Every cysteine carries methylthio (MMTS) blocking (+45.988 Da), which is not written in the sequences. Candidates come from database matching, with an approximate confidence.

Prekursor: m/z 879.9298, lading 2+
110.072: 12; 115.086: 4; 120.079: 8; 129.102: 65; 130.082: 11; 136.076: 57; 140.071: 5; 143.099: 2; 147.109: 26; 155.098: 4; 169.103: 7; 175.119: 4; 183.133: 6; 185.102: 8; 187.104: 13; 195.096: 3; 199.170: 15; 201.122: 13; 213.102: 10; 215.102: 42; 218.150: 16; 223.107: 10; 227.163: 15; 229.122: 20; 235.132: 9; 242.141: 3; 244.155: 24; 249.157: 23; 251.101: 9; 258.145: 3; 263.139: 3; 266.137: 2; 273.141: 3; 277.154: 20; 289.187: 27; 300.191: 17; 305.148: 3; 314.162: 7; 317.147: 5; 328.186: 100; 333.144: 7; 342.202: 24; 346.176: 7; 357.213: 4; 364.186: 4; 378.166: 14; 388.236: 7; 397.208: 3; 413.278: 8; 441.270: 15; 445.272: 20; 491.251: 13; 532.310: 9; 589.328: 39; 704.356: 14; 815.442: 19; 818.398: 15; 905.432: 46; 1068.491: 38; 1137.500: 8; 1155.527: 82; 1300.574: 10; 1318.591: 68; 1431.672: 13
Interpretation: VDILYSYSNDGSGVAAK (confidence 0.99)
Modifications: none
Elemental formula: C77H119N19O28
Monoisotopic mass: 1757.8472 Da
Precursor mass error: -1.2 ppm
Backbone bonds with an ion: 13 of 16
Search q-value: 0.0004
Residues whose order the peaks leave open: V1-D2, G13-V14, A16-K17
Assigned peaks: [(129.102, "y(1)-H2O"), (136.076, "immonium Y"), (201.122, "y(2)-NH3"), (215.102, "b(2)"), (218.150, "y(2)"), (223.107, "int YS-CO"), (251.101, "int YS"), (277.154, "int LY"), (289.187, "y(3)"), (300.191, "a(3)"), (328.186, "b(3)"), (342.202, "int DIL"), (346.176, "int LYS-H2O"), (364.186, "int LYS"), (413.278, "a(4)"), (441.270, "b(4)"), (445.272, "y(5)"), (532.310, "y(6)"), (589.328, "y(7)"), (704.356, "y(8)"), (818.398, "y(9)"), (905.432, "y(10)"), (1068.491, "y(11)"), (1155.527, "y(12)"), (1300.574, "y(13)-H2O"), (1318.591, "y(13)"), (1431.672, "y(14)")]

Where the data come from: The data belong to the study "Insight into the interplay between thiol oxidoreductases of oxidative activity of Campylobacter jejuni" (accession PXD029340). The biological material was derived from Campylobacter jejuni subsp. jejuni 81116. Experimental condition: strain: 81116; genome: CP000814; material: cells; extract: periplasmic proteins (osmotic shock, TCA precipitation); medium: BHI with 5% fetal bovine serum; time: 16-18 h; setting: microaerobic, 37 °C. The proteins were cleaved with trypsin. Instrument used: Q Exactive.